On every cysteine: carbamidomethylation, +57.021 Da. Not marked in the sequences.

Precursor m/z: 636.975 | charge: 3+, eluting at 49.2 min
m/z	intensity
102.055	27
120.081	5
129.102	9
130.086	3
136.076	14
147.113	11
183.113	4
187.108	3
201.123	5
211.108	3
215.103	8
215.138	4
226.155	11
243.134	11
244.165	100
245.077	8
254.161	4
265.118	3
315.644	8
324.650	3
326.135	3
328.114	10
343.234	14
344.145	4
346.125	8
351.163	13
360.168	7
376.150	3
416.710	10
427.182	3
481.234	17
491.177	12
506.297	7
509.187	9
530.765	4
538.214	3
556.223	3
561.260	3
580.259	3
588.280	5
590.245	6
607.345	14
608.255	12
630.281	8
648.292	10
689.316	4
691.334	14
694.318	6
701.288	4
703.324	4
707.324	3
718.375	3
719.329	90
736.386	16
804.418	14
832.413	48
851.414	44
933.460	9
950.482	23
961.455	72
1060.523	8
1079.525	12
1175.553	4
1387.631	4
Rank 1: unidentified
Neutral mass: 1907.903 Da

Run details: The sample was sourced from Homo sapiens. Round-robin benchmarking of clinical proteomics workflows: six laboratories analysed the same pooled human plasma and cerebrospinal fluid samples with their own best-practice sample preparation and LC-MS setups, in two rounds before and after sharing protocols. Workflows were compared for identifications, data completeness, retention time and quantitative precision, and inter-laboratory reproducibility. Digestion: trypsin. Fragmentation method: HCD.